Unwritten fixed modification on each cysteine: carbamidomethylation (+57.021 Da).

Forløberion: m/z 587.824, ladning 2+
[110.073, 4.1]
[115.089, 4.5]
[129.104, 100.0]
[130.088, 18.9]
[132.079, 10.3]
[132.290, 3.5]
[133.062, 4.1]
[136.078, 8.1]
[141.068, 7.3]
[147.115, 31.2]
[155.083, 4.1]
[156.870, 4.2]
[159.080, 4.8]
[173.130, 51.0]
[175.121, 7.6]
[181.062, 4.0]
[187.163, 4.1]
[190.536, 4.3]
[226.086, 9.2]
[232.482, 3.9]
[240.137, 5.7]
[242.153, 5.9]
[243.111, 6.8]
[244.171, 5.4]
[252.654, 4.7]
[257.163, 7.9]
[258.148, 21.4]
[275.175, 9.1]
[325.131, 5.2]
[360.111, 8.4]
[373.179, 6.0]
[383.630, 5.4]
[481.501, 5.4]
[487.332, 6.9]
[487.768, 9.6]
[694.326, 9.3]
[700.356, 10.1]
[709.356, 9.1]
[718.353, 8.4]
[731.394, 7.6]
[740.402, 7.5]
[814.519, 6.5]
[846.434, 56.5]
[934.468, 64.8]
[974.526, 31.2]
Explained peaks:
m/z 147.115: y1
m/z 275.175: y2
m/z 487.332: y4
m/z 731.394: y6
m/z 846.434: y7
m/z 974.526: y8
m/z 487.768: y8^2
m/z 129.104: y1-18
m/z 130.088: y1-17
m/z 257.163: y2-18
m/z 258.148: y2-17
m/z 173.130: a2
m/z 360.111: int. DED
m/z 373.179: int. KDE
Best candidate: SLKDEDVLQK
Assignment confidence: 90%
PTMs: none
Calculated monoisotopic mass: 1173.6241 Da
Matched intensity: 60%

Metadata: The material is from Homo sapiens. Digestion protease: trypsin. Fragmented by HCD.